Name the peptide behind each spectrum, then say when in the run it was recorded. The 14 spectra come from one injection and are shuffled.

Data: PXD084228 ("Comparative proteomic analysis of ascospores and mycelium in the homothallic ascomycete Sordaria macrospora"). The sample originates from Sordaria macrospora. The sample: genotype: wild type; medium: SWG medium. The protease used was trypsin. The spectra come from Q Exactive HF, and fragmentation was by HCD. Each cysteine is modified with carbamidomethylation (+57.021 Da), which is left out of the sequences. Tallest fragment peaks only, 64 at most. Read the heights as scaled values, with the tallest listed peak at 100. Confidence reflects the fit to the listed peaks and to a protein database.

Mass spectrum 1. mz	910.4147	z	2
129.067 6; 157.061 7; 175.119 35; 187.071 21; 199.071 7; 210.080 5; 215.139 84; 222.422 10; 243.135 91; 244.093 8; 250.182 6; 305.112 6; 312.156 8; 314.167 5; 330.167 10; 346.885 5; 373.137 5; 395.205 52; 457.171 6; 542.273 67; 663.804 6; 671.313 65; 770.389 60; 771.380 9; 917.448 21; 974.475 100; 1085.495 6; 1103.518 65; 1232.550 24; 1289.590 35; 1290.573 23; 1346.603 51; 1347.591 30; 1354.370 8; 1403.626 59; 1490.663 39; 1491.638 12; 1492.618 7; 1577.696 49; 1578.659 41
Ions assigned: y1 +R 175.119, y3 +GY 395.205, y4 +F 542.273, y5 +E 671.313, y6 +V 770.389, y7 +F 917.448, y8 +G 974.475, y9 +E 1103.518, y10 +E 1232.550, y11 +G 1289.590, y12 +G 1346.603, y13 +G 1403.626, y14 +S 1490.663, y15 +S 1577.696, b2 +LE 243.135, b3 +S 330.167, y9-H2O 1085.495, b3-H2O 312.156, a2 215.139, int. GE 187.071, int. GGE 244.093, int. GGEE 373.137
Peptide: LESSGGGEEGFVEFGYR
ID confidence: 99%
Eluted at 46.7 min

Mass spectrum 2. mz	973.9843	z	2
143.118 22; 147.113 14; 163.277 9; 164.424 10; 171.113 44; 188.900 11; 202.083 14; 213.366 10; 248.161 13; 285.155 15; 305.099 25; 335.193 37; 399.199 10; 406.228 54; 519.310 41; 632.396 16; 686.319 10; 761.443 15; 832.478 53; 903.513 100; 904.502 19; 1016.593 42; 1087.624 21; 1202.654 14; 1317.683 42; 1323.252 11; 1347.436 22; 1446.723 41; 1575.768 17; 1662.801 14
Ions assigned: y1 +K 147.113, y2 +T 248.161, y3 +S 335.193, y4 +A 406.228, y5 +L 519.310, y6 +L 632.396, y7 +E 761.443, y8 +A 832.478, y9 +A 903.513, y10 +L 1016.593, y11 +A 1087.624, y12 +D 1202.654, y13 +D 1317.683, y14 +E 1446.723, y15 +E 1575.768, y16 +S 1662.801, b2 +GL 171.113, b3 +N 285.155, a2 143.118, int. NS 202.083
Peptide: GLNSEEDDALAAELLASTK
ID confidence: 99%
Eluted at 65.8 min

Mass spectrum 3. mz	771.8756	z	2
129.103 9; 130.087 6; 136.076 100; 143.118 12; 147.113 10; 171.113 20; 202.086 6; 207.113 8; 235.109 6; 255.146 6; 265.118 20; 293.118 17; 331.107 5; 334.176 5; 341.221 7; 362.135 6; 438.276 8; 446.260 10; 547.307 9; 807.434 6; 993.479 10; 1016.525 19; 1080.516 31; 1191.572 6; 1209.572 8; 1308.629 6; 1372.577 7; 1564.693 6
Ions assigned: y1 +K 147.113, y4 +GEL 446.260, y5 +T 547.307, y7 +M(+15.99)L 807.434, y9 +GE 993.479, y10 +S 1080.516, y11 +E 1209.572, b2 +VA 171.113, b3 +Y 334.176, y1-H2O 129.103, y1-NH3 130.087, y10-CH4SO 1016.525, y11-H2O 1191.572, y12-CH4SO 1308.629, a2 143.118, int. AY-CO 207.113, int. AY 235.109, Y immonium 136.076
Peptide: VAYESGEM(+15.99)LTGELK
ID confidence: 99%
Eluted at 31.9 min

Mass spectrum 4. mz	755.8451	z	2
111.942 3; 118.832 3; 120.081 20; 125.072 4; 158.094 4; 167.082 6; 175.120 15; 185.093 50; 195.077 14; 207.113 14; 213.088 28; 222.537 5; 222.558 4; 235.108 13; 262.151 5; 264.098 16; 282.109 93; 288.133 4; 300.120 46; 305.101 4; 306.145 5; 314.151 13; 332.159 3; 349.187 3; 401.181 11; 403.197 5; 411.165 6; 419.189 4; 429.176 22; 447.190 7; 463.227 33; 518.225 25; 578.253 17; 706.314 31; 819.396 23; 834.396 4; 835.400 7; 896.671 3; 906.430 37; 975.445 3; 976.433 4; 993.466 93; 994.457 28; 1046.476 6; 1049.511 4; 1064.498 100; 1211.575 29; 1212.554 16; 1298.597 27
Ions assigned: y1 +R 175.120, y2 +S 262.151, y3 +S 349.187, y4 +N 463.227, y5 +D 578.253, y6 +Q 706.314, y7 +L 819.396, y8 +S 906.430, y9 +S 993.466, y10 +A 1064.498, y11 +F 1211.575, y12 +S 1298.597, b2 +DP 213.088, b3 +S 300.120, b4 +F 447.190, b5 +A 518.225, y1-NH3 158.094, y3-NH3 332.159, y9-H2O 975.445, y9-NH3 976.433, y10-H2O 1046.476, b2-H2O 195.077, b3-H2O 282.109, b4-H2O 429.176, a2 185.093, int. SF-CO 207.113, int. SF 235.108, int. SFA-H2O 288.133, int. SFA 306.145, int. PSFA 403.197, F immonium 120.081
Peptide: DPSFASSLQDNSSR
ID confidence: 99%
Eluted at 30.4 min

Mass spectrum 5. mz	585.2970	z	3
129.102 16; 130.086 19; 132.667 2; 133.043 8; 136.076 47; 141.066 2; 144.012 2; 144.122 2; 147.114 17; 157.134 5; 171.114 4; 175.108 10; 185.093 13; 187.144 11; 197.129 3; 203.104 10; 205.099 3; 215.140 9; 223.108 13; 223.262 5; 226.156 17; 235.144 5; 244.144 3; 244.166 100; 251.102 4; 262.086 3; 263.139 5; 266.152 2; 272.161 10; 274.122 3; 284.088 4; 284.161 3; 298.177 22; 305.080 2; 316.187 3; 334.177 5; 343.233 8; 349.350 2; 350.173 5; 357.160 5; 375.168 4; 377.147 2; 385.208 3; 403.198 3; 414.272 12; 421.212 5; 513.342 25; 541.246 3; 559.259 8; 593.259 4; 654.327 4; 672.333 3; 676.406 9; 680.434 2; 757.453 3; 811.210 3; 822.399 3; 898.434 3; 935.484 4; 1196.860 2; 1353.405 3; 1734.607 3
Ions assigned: y1 +K 147.114, y2 +P 244.166, y3 +V 343.233, y4 +A 414.272, y5 +V 513.342, y6 +Y 676.406, y9 +GDS 935.484, b2 +TT 203.104, b3 +L 316.187, y1-H2O 129.102, y1-NH3 130.086, y2-H2O 226.156, b2-H2O 185.093, b3-H2O 298.177, b5-H2O 559.259, b6-H2O 672.333, a2 175.108, int. VA 171.114, int. TL-CO 187.144, int. VP 197.129, int. TL 215.140, int. SY-CO 223.108, int. YV-CO 235.144, int. SY 251.102, int. CT 262.086, int. YV 263.139, int. LC 274.122, int. YVA 334.177, int. SYV 350.173, int. TLC-H2O 357.160, int. TLC 375.168, int. SYVA 421.212, C(cam) immonium 133.043, Y immonium 136.076
Peptide: TTLCTLEGDSYVAVPK
ID confidence: 99%
Eluted at 45.3 min

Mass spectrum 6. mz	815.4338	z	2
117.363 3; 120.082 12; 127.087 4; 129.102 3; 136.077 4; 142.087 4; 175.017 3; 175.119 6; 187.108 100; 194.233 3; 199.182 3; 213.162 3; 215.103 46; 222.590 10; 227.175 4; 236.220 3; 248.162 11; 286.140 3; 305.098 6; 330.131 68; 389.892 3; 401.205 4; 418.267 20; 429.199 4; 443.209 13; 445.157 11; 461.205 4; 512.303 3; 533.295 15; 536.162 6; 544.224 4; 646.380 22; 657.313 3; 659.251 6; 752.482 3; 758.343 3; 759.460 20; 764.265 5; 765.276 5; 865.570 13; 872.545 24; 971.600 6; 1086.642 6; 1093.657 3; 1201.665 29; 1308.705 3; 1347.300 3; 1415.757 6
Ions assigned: y2 +TK 248.162, y4 +GL 418.267, y5 +D 533.295, y6 +I 646.380, y7 +I 759.460, y8 +L 872.545, y9 +V 971.600, y10 +D 1086.642, y11 +D 1201.665, y13 +DV 1415.757, b2 +DV 215.103, b3 +D 330.131, b4 +V 429.199, b5 +D 544.224, b6 +D 659.251, y1-H2O 129.102, a2 187.108, a4 401.205, int. LI-CO 199.182, int. VL 213.162, int. LI 227.175, int. IDG 286.140, int. DVDD 445.157
Peptide: DVDVDDVLIIDGLTK
ID confidence: 99%
Eluted at 78.5 min

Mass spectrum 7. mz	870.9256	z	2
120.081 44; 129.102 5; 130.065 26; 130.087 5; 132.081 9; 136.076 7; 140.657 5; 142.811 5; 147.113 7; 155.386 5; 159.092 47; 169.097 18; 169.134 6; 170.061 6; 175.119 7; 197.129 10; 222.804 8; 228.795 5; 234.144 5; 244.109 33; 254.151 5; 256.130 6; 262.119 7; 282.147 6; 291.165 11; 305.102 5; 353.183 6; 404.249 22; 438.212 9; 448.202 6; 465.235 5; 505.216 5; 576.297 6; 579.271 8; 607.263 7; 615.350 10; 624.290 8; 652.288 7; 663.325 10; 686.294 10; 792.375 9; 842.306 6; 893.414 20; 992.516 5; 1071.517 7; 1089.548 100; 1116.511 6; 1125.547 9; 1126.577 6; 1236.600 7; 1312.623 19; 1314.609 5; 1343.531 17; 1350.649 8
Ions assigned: y1 +K 147.113, y2 +S 234.144, y3 +G 291.165, y4 +I 404.249, y6 +GD 576.297, y7 +S 663.325, y8 +E 792.375, y9 +T 893.414, y11 +PV 1089.548, y12 +F 1236.600, y14 +GG 1350.649, b2 +WG 244.109, b4 +FG 448.202, b5 +G 505.216, b6 +F 652.288, y1-H2O 129.102, y1-NH3 130.087, y9-H2O 2+ 438.212, y11-H2O 1071.517, a6 624.290, int. PV-CO 169.134, int. PV 197.129, int. GFG 262.119, F immonium 120.081, W immonium 159.092
Peptide: WGFGGFPVTESGDIGSK
ID confidence: 90%
Eluted at 62.0 min

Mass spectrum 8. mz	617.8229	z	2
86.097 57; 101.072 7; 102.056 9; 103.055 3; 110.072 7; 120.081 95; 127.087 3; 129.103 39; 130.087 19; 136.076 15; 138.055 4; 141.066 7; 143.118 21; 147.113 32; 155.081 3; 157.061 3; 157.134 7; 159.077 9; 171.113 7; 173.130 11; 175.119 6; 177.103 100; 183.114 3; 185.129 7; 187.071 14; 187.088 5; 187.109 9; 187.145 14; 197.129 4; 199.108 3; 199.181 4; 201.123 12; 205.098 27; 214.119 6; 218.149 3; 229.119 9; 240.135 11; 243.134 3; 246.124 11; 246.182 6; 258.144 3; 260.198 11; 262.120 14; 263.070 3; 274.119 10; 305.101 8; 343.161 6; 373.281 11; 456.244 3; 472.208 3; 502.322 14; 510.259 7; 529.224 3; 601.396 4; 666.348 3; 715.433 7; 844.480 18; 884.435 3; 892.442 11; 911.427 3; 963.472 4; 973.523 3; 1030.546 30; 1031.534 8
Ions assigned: y1 +K 147.113, y2 +I 260.198, y3 +L 373.281, y4 +E 502.322, y5 +V 601.396, y6 +N 715.433, y7 +E 844.480, y8 +E 973.523, y9 +G 1030.546, b2 +GF 205.098, b3 +G 262.120, y1-H2O 129.103, y1-NH3 130.087, b2-H2O 187.088, a2 177.103, int. GE-CO 159.077, int. GE 187.071, int. VE-CO 201.123, int. NV 214.119, int. VE 229.119, int. EL 243.134, int. ENV 343.161, int. NVEL 456.244, int. EENV 472.208, L/I immonium 86.097, E immonium 102.056, F immonium 120.081
Peptide: GFGEENVELIK
ID confidence: 99%
Eluted at 38.4 min

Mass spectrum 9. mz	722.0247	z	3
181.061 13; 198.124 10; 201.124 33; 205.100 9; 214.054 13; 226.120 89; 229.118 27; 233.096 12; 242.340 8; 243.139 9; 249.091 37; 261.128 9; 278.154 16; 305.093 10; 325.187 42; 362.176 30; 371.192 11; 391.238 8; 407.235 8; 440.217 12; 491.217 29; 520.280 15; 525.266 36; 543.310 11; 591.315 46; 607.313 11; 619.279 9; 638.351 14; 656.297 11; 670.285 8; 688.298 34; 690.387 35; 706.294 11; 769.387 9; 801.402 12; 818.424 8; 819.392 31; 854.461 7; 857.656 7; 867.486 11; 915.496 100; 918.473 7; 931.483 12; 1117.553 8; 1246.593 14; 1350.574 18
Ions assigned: y2 +MK 278.154, y3 +I 391.238, y4 +E 520.280, y5 +A 591.315, y6 +V 690.387, y8 +PQ 915.496, y10 +SD 1117.553, y11 +E 1246.593, b2 +TM(+15.99) 249.091, b3 +L 362.176, b4 +E 491.217, b5 +Q 619.279, b7 +SL 819.392, b8 +V 918.473, y2-NH3 261.128, b6-H2O 688.298, b8-CH4SO 854.461, int. PQ-CO 198.124, int. SL 201.124, int. PQ 226.120, int. VE 229.118, int. PQV 325.187, int. LEQ 371.192, int. DPQV 440.217, int. PQVAE 525.266, int. PQVAEI 638.351
Peptide: TM(+15.99)LEQSLVESDPQVAEIMK
ID confidence: 99%
Eluted at 59.9 min

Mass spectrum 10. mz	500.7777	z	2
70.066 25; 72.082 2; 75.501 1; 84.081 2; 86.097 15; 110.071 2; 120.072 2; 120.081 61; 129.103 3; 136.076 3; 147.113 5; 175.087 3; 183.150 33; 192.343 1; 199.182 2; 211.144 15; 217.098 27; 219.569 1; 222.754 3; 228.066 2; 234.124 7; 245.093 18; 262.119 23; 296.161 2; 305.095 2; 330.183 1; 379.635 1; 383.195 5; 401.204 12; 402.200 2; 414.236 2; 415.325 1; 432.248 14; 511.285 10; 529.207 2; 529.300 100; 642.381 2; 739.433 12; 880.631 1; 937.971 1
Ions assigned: y1 +K 147.113, y4 +PTS 432.248, y5 +P 529.300, y6 +L 642.381, y7 +P 739.433, b2 +FN 262.119, y1-H2O 129.103, y4-H2O 414.236, y5-H2O 511.285, b2-NH3 245.093, a2 234.124, int. PL-CO 183.150, int. PL 211.144, int. PPT 296.161, int. PPTS 383.195, P immonium 70.066, K-NH3 immonium 84.081, L/I immonium 86.097, F immonium 120.081
Peptide: FNPLPPTSK
ID confidence: 99%
Eluted at 23.6 min

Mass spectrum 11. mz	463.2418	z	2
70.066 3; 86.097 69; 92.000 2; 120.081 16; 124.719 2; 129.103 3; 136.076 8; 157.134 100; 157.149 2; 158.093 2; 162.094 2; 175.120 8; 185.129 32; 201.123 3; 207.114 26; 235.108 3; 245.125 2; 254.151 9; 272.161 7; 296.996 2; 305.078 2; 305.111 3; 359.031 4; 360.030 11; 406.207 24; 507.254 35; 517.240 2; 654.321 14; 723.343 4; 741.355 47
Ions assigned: y1 +R 175.120, y4 +GSS 406.207, y5 +T 507.254, y6 +F 654.321, y7 +S 741.355, b2 +AL 185.129, b3 +S 272.161, y1-NH3 158.093, y2-NH3 245.125, y7-H2O 723.343, b3-H2O 254.151, a2 157.134, int. LS 201.123, int. SF-CO 207.114, int. SF 235.108, L/I immonium 86.097, F immonium 120.081
Peptide: ALSFTGSSR
ID confidence: 99%
Eluted at 20.0 min

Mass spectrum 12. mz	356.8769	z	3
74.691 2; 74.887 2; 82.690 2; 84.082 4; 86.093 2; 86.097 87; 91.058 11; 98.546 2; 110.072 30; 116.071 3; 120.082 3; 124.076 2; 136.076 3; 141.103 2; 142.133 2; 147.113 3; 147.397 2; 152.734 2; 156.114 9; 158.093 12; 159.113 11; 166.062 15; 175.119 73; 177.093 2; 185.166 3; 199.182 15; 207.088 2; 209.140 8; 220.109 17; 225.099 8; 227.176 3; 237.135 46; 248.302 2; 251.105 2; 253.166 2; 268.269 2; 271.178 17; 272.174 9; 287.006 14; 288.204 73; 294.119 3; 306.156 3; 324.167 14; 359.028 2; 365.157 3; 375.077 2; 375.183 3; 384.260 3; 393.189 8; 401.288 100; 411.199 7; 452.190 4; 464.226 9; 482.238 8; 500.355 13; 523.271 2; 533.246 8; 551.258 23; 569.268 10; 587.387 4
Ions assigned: y1 +R 175.119, y2 +L 288.204, y3 +I 401.288, y4 +V 500.355, y5 +S 587.387, b2 +VH 237.135, b3 +S 324.167, b4 +S 411.199, b5 +A 482.238, b6 +S 569.268, y1-NH3 158.093, y2-NH3 271.178, y3-NH3 384.260, b3-H2O 306.156, b4-H2O 393.189, b5-H2O 464.226, b6-H2O 551.258, a2 209.140, int. IL-CO 199.182, int. HS-H2O 207.088, int. HS 225.099, int. IL 227.176, L/I immonium 86.097, H immonium 110.072
Peptide: VHSSASVILR
ID confidence: 99%
Eluted at 17.1 min

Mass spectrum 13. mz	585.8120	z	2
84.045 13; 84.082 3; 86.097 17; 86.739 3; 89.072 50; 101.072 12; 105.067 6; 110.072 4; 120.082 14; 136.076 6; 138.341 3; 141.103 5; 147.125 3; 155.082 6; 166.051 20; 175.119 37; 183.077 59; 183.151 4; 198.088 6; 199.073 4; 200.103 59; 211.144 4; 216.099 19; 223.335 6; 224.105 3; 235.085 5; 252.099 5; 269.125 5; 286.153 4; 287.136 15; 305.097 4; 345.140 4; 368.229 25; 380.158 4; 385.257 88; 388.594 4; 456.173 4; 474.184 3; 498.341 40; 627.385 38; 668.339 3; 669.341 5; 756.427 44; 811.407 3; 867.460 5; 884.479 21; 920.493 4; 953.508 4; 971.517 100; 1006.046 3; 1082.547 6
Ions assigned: y1 +R 175.119, y3 +PL 385.257, y4 +I 498.341, y5 +E 627.385, y6 +E 756.427, y7 +Q 884.479, y8 +S 971.517, b2 +AQ 200.103, b3 +S 287.136, y3-NH3 368.229, y7-NH3 867.460, y8-H2O 953.508, y9-NH3 1082.547, b2-NH3 183.077, b3-H2O 269.125, int. IP-CO 183.151, int. QS-H2O 198.088, int. IP 211.144, int. QS 216.099, int. SQE 345.140, int. SQEE 474.184, E-H2O immonium 84.045, L/I immonium 86.097, Q immonium 101.072
Peptide: AQSQEEIPLR
ID confidence: 99%
Eluted at 21.3 min

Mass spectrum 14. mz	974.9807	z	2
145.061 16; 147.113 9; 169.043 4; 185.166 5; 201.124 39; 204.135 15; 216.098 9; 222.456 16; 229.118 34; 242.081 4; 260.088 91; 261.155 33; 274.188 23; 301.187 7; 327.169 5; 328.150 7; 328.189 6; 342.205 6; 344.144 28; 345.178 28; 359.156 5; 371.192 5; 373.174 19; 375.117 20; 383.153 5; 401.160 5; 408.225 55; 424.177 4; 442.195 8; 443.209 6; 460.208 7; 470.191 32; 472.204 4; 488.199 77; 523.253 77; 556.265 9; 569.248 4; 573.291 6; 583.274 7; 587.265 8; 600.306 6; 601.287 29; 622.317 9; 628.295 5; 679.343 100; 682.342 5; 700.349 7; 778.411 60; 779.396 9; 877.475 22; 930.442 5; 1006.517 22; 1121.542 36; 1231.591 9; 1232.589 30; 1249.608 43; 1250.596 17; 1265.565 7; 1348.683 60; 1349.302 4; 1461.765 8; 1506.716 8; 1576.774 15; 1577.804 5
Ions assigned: y1 +K 147.113, y2 +G 204.135, y3 +G 261.155, y4 +F 408.225, y5 +D 523.253, y6 +V 622.317, y7 +G 679.343, y8 +V 778.411, y9 +V 877.475, y10 +E 1006.517, y11 +D 1121.542, y12 +Q 1249.608, y13 +V 1348.683, y14 +I 1461.765, y15 +D 1576.774, b2 +SG 145.061, b3 +D 260.088, b4 +I 373.174, b5 +D 488.199, b6 +I 601.287, b7 +V 700.349, y12-H2O 1231.591, y12-NH3 1232.589, b3-H2O 242.081, b5-H2O 470.191, b6-H2O 583.274, b7-H2O 682.342, a4 345.178, a5 460.208, a6 573.291, int. DI-CO 201.124, int. DI 229.118, int. DIV 328.189, int. IDI 342.205, int. DID 344.144, int. VGVD 371.192, int. VQDE 472.204
Peptide: SGDIDIVQDEVVGVDFGGK
ID confidence: 99%
Eluted at 63.8 min